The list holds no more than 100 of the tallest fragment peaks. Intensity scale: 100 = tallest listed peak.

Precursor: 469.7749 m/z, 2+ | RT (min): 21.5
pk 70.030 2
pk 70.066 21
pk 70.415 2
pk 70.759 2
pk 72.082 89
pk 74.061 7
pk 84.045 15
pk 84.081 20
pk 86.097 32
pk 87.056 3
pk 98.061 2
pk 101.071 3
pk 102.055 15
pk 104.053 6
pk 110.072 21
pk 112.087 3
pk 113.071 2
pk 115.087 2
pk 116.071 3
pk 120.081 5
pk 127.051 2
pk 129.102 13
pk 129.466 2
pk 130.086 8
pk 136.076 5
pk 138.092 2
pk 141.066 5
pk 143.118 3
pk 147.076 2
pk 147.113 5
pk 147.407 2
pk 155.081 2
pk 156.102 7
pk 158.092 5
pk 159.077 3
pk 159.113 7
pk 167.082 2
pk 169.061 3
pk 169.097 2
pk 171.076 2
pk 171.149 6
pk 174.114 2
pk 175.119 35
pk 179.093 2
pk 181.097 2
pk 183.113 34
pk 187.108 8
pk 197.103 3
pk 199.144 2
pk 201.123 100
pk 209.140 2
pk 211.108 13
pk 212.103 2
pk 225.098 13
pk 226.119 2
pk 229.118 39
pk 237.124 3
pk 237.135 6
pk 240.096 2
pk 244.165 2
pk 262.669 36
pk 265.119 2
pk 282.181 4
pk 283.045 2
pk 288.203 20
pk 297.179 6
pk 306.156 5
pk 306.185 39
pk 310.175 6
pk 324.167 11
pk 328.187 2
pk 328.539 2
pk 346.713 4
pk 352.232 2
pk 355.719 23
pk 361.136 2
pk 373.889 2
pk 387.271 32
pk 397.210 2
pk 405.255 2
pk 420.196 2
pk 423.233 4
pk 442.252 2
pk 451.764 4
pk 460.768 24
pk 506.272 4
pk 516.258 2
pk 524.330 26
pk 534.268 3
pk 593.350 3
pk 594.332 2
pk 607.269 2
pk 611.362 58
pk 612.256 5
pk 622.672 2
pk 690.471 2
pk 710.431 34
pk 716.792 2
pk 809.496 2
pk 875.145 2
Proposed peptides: {"EVVSHVIR": "99%"}
Error: +0.8 ppm
Bonds covered: 7 of 7
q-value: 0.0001
Residues the ladder does not order: none
Labelled peaks: y1 at 175.119, y2 at 288.203, y3 at 387.271, y4 at 524.330, y4(2+) at 262.669, y5 at 611.362, y5(2+) at 306.185, y6 at 710.431, y6(2+) at 355.719, y7 at 809.496, y7(2+) at 405.255, b2 at 229.118, b3 at 328.187, y1-NH3 at 158.092, y5-H2O at 593.350, y5-NH3 at 594.332, y5-H2O(2+) at 297.179, y6-H2O(2+) at 346.713, b2-H2O at 211.108, b3-H2O at 310.175, b4-H2O at 397.210, b5-H2O at 534.268, a1 at 102.055, a2 at 201.123, precursor-H2O(2+) at 460.768, internal VS-CO at 159.113, internal VS-H2O at 169.097, internal VV-CO at 171.149, internal VS at 187.108, internal SH-CO at 197.103, internal VV at 199.144, internal HV-CO at 209.140, internal SH at 225.098, internal HV at 237.135, internal VSH-H2O at 306.156, internal VSH at 324.167, internal VVSH at 423.233, V immonium at 72.082, E-H2O immonium at 84.045, L/I immonium at 86.097, H immonium at 110.072, R-NH3 immonium at 112.087

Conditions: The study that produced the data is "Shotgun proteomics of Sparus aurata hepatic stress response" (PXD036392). Taxon: Sparus aurata. Experimental condition: material: liver; trial: overcrowding; time: 54 days. Proteins were cut into peptides with trypsin. Spectra were acquired on Q Exactive.